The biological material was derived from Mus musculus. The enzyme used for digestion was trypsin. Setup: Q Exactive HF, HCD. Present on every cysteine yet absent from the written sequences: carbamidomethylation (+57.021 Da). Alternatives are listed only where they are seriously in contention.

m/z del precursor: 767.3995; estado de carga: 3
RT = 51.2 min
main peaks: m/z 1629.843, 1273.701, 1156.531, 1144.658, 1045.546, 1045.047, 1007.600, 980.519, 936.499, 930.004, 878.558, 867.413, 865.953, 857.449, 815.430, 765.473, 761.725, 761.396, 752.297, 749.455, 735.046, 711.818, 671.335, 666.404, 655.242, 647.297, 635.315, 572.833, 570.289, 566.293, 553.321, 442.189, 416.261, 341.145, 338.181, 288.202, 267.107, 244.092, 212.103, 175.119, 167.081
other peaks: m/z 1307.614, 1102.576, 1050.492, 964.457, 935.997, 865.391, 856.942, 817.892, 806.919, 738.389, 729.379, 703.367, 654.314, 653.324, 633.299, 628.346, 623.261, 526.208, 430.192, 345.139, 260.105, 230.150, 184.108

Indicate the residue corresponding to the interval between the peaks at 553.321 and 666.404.
With a residue mass of 113.084, leucine or isoleucine (L/I) matches the gap of 113.083.

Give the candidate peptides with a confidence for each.
1. PNETKTPGAMEHELVLHQLR, probability 0.99

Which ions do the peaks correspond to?
175.119 = y1, 184.108 = a2, 212.103 = b2, 230.150 = TK internal, 244.092 = NE internal, 260.105 = GAM internal, 267.107 = EH internal, 288.202 = y2, 341.145 = b3, 345.139 = NET internal, 416.261 = y3, 442.189 = b4, 553.321 = y4, 570.289 = b5, 572.833 = y9²⁺, 623.261 = PGAMEH internal, 628.346 = y10-H2O²⁺, 647.297 = b12²⁺, 653.324 = b6-H2O, 654.314 = b6-NH3, 666.404 = y5, 671.335 = b6, 711.818 = b13²⁺, 735.046 = y19³⁺, 738.389 = y12²⁺, 761.396 = precursor-H2O³⁺, 761.725 = precursor-NH3³⁺, 765.473 = y6, 806.919 = y14-NH3²⁺, 815.430 = y14²⁺, 817.892 = b15²⁺, 856.942 = y15-H2O²⁺, 857.449 = y15-H2O²⁺ M+1, 865.953 = y15²⁺, 878.558 = y7, 930.004 = y16²⁺, 980.519 = y17²⁺, 1007.600 = y8, 1045.047 = y18²⁺, 1045.546 = y18²⁺ M+1, 1144.658 = y9, 1156.531 = b11, 1273.701 = y10, 1629.843 = y14